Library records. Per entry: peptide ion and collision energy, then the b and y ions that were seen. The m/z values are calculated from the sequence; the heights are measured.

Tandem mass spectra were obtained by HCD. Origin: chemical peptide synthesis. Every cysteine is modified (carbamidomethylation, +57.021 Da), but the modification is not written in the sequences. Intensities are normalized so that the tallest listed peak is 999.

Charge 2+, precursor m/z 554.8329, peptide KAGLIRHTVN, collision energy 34
```
1) 980.564: 490 y9
2) 909.526: 461 y8
3) 852.505: 61 y7
4) 776.489: 77 b7
5) 739.421: 224 y6
6) 626.337: 153 y5
7) 490.785: 122 y9²⁺
8) 488.806: 574 b9²⁺
9) 470.236: 90 y4
10) 455.267: 235 y8²⁺
11) 439.272: 280 b8²⁺
12) 388.748: 70 b7²⁺
13) 370.245: 58 b4
14) 232.129: 89 y2
15) 200.139: 167 b2
16) 133.061: 999 y1
```

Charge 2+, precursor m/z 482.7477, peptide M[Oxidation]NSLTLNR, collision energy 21
```
1) 817.453: 171 y7
2) 790.376: 20 b7
3) 703.410: 869 y6
4) 676.333: 24 b6
5) 616.378: 664 y5
6) 563.249: 73 b5
7) 503.294: 999 y4
8) 462.202: 128 b4
9) 402.246: 384 y3
10) 352.208: 6 y6²⁺
11) 349.118: 385 b3
12) 308.692: 4 y5²⁺
13) 289.162: 316 y2
14) 262.086: 822 b2
15) 252.150: 6 y4²⁺
16) 175.119: 89 y1
```

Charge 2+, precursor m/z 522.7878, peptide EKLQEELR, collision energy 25
```
1) 870.457: 22 b7
2) 787.431: 999 y6
3) 757.373: 66 b6
4) 674.347: 595 y5
5) 628.330: 41 b5
6) 546.288: 470 y4
7) 499.287: 58 b4
8) 458.267: 552 y7²⁺
9) 417.246: 221 y3
10) 394.219: 56 y6²⁺
11) 371.229: 370 b3
12) 337.677: 8 y5²⁺
13) 288.203: 537 y2
14) 258.145: 208 b2
15) 175.119: 188 y1
```

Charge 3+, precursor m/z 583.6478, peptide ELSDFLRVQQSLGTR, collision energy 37
```
1) 888.490: 183 y8
2) 810.447: 57 y14²⁺
3) 789.421: 113 y7
4) 753.905: 999 y13²⁺
5) 737.388: 48 b13²⁺
6) 710.389: 309 y12²⁺
7) 661.363: 151 y6
8) 652.875: 766 y11²⁺
9) 579.341: 364 y10²⁺
10) 533.304: 216 y5
11) 522.799: 252 y9²⁺
12) 446.272: 143 y4
13) 333.188: 160 y3
14) 276.167: 20 y2
15) 243.134: 95 b2
16) 175.119: 211 y1
```